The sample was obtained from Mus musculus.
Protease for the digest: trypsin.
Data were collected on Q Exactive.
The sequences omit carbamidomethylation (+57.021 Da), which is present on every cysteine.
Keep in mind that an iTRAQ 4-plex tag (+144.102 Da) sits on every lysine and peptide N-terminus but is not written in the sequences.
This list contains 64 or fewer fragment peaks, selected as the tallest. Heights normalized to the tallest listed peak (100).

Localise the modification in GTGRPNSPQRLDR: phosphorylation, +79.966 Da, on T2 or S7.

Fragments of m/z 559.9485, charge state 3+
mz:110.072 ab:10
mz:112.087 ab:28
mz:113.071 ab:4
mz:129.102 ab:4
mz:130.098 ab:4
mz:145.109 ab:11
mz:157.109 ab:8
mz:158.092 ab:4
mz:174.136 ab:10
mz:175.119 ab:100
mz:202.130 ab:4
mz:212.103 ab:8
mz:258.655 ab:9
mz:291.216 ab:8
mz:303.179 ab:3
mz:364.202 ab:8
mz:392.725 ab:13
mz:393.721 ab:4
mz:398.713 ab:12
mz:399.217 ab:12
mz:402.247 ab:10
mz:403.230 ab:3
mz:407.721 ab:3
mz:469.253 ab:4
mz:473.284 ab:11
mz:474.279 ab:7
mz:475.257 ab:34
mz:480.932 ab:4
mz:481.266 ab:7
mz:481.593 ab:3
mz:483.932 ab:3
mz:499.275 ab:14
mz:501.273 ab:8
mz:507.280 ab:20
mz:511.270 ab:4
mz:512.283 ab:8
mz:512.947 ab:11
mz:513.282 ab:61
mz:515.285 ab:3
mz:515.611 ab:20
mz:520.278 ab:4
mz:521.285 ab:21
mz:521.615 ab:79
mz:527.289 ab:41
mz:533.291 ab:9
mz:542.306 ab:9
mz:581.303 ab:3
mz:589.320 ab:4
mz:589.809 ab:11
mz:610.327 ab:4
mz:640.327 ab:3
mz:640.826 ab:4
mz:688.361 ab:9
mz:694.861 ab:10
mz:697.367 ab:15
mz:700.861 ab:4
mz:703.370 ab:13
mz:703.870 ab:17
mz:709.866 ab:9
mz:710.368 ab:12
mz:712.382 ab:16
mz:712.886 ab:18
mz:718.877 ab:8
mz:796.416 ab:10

The residue carrying it is S7: GTGRPNS[Phospho]PQRLDR. The evidence from b4(2+) at 258.655, b2 at 303.179 and b6(2+) at 364.202 fits S7 and not T2.

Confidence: 0.99
Assignments: 175.119 y1, 403.230 y3, 392.725 y6(2+), 202.130 b1, 303.179 b2, 258.655 b4(2+), 364.202 b6(2+), 157.109 y1-18, 158.092 y1-17, 542.306 y4-17, 499.275 b4-17, 710.368 b6-17, 796.416 b7-98, 398.713 b7-98(2+), 511.270 b9-98(2+), 589.320 b10-98(2+), 703.370 b12-98(2+), 174.136 a1, 527.289 precursor-98(3+), 513.282 internal-QRLD, 610.327 internal-PQRLD, 112.087 immonium R-17, 145.109 whole tag, 399.217 b7-98(2+) isotope, 703.870 b12-98(2+) isotope